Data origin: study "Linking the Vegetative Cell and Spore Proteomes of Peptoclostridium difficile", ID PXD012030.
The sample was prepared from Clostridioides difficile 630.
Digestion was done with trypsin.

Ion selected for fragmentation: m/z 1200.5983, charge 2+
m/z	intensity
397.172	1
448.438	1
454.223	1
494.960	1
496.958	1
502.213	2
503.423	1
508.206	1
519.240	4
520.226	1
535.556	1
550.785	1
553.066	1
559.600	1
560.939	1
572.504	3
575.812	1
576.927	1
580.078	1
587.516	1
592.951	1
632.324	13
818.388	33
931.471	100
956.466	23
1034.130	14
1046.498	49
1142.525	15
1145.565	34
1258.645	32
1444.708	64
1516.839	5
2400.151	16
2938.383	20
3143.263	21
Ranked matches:
* IKVQNEEDGEIVDLGELNEEK 90%
Monoisotopic mass: 2399.1704 Da
Mass error: +4.9 ppm
Share of listed intensity explained: 79%
Backbone bonds with an ion: 8 of 20
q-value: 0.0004
From protein: DUF4342 domain-containing protein (CD630_24340, Q182C1)
Position in protein: 131-151
Precursor neutral mass: 2399.182 Da
Order not fixed by the main ion series: I1-D8, G9-E10, G15-E16, N18-K21
Identified fragments: 519.24 [y4], 632.32 [y5], 818.39 [y7], 931.47 [y8], 1046.50 [y9], 1145.57 [y10], 1258.65 [y11], 1444.71 [y13], 956.47 [b8], 1142.53 [b10], 502.21 [y4-NH3]